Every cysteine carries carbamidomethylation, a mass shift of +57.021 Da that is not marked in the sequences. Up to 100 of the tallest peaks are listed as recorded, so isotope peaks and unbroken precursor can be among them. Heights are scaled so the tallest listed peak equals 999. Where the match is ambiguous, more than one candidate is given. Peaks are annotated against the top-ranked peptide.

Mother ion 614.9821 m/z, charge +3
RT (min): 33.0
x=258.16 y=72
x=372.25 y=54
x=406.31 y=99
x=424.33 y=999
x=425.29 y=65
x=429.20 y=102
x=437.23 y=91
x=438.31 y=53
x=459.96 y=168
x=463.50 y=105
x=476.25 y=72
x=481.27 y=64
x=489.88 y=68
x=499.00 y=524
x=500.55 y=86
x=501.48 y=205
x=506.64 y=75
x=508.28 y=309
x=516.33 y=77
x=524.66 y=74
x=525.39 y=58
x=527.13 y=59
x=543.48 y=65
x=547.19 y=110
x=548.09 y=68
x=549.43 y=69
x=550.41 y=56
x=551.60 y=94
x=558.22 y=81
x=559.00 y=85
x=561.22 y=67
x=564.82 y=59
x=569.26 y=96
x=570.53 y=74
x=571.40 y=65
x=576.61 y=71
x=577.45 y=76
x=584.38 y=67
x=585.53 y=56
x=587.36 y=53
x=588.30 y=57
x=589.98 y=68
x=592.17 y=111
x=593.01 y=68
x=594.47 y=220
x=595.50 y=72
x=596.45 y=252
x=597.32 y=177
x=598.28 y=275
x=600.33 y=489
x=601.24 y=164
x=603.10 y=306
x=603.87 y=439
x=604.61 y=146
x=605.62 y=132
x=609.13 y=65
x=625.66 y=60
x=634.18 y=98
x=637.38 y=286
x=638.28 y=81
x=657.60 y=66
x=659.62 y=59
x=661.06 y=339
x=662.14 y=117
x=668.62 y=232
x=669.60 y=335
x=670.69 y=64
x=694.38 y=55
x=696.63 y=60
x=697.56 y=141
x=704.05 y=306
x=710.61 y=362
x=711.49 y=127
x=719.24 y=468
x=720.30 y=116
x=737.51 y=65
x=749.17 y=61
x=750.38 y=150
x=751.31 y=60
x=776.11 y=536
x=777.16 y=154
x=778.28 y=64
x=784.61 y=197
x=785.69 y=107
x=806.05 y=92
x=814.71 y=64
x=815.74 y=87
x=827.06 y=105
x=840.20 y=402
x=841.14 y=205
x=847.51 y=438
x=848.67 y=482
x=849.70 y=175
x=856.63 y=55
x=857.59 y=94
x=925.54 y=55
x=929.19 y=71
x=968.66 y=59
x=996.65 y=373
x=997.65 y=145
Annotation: 437.23: y3, 508.28: y4, 637.38: y5, 750.38: y6, 847.51: y7, 424.33: y7^2, 459.96: y8^2, 594.47: b5, 925.54: b8, 463.50: b8^2, 996.65: b9, 499.00: b9^2, 603.87: b11^2, 668.62: b12^2, 704.05: b13^2, 595.50: b5 M+1, 638.28: y5 M+1, 751.31: y6 M+1, 997.65: b9 M+1
Hits:
1) LVRPQESDAPLEAFDR (confidence 99%)
Intensity explained: 33%; Neutral mass: 1841.924 Da

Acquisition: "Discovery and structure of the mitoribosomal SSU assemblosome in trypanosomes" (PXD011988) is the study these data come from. Sample source (organism): Trypanosoma brucei brucei TREU927. Recorded for this sample: strain: TREU927; material: affinity-purified mitoribosomal small subunit assembly intermediate. Enzymatic digestion was performed using trypsin. Run on LTQ Orbitrap Elite. MS2 resolution: low (0.5 m/z tolerance).